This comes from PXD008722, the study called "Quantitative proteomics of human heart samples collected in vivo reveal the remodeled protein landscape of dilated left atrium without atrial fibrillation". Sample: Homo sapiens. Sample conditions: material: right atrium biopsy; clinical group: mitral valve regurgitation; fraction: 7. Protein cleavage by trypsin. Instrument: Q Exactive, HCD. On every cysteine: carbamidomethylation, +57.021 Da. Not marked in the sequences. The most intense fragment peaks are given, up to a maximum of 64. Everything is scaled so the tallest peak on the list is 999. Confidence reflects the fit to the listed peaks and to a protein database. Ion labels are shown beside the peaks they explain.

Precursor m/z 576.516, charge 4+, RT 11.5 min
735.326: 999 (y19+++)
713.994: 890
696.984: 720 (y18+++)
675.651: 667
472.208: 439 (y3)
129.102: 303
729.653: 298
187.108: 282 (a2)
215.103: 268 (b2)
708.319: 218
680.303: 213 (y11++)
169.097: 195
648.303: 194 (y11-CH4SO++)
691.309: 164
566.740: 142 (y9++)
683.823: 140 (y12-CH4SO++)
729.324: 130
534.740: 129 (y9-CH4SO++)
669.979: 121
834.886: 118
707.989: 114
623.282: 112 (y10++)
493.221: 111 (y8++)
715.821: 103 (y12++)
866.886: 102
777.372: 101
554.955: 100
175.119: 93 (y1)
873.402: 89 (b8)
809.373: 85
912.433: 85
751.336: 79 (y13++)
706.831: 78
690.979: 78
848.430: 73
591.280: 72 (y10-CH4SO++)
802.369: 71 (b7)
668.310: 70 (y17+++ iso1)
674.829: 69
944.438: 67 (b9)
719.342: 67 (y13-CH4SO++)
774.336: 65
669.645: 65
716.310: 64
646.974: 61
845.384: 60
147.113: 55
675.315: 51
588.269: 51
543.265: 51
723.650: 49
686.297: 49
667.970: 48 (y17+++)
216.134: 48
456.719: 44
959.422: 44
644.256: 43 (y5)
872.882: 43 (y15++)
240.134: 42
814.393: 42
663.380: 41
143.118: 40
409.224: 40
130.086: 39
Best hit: VDSTRDQAANLM[Oxidation]ANRGDHCR [very high]
PTMs: oxidation on M12; Chemical formula: C88H147N35O34S2; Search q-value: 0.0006; Protein: Dystrophin (DMD, P11532); Taxon: Homo sapiens